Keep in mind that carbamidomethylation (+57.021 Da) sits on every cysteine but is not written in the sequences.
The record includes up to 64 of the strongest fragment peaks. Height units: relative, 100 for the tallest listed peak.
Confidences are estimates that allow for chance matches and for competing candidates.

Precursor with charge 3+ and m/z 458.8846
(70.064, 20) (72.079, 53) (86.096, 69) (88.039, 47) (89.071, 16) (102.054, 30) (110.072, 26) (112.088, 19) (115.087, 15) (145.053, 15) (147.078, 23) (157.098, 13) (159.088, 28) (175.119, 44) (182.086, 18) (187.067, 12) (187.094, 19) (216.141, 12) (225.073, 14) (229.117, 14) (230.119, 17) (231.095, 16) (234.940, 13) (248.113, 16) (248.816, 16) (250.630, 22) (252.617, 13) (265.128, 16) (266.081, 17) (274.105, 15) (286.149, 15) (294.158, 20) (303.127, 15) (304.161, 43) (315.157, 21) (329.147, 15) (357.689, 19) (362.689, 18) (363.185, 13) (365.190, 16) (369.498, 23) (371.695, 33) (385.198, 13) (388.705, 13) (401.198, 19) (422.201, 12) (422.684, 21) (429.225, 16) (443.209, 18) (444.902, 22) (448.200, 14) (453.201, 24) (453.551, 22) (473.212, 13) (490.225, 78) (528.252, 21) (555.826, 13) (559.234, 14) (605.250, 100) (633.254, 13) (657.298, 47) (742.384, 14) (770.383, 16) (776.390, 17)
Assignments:
175.119 y1 +R
304.161 y2 +E
490.225 y4 +GE
605.250 y5 +D
303.127 y5 2+
157.098 b2 +VG
294.158 b3 +H
365.190 b4 +A
528.252 b5 +Y
657.298 b6 +E
329.147 b6 2+
770.383 b7 +L
443.209 b8 2+ +D
286.149 y2-H2O
742.384 a7
453.201 prec-NH3 3+
229.117 int. LD
72.079 immonium V
86.096 immonium L/I
88.039 immonium D
102.054 immonium E
110.072 immonium H
112.088 immonium R-NH3
Match: VGHAYELDGEER
Estimated probability: 90%
Chemical formula: C58H87N17O22
Backbone bonds with an ion: 9 of 11
Protein match: Adenylosuccinate synthetase (purA, I3R3P6)
Protein's organism: Haloferax mediterranei
Precursor neutral mass: 1373.632 Da
Residues the ladder does not order: V1-G2, G9-E10

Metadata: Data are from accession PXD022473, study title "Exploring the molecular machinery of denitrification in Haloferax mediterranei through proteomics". Sampled organism(s): Haloferax mediterranei ATCC 33500. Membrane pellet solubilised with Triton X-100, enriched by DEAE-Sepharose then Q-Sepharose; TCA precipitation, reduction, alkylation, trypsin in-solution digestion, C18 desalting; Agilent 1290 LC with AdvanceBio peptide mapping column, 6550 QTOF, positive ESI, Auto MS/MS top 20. Proteins were subjected to digestion with trypsin. The fragments were produced by CID.